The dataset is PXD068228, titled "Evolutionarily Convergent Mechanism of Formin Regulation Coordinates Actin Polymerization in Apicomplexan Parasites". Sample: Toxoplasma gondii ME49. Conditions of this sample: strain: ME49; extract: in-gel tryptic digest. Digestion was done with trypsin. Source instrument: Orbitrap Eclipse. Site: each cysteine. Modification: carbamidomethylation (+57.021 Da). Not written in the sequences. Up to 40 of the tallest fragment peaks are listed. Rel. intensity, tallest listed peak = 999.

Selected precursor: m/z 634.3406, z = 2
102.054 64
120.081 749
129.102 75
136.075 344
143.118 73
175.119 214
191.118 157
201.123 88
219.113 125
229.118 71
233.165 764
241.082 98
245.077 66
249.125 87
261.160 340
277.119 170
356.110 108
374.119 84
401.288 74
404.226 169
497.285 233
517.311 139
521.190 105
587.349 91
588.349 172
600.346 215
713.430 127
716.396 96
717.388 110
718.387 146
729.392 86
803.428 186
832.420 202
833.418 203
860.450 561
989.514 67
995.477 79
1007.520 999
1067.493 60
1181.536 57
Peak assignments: 175.119 is y1; 401.288 is y3; 587.349 is y5; 716.396 is y6; 803.428 is y7; 860.450 is y8; 1007.520 is y9; 261.160 is b2; 989.514 is y9-18; 233.165 is a2; 201.123 is DL-28 internal; 229.118 is DL internal; 102.054 is immonium E; 120.081 is immonium F
Top hit: FLFGSEADLIR - 0.99
Mods: none; Calculated mass: 1266.6608 Da; Error: +4.6 ppm; Bonds covered: 7 of 10; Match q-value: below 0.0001; Source protein: Chaperone clp, putative (TGME49_302000, S8EMK0); Location: 502-512; Neutral mass: 1266.667 Da
Probably mixed in: AFVETAVDAYDEAIQTR/3 at m/z 633.64, with 219.113 is b2; 404.226 is y3; 517.311 is y4; 588.349 is y5; 717.388 is y6; 832.420 is y7; 995.477 is y8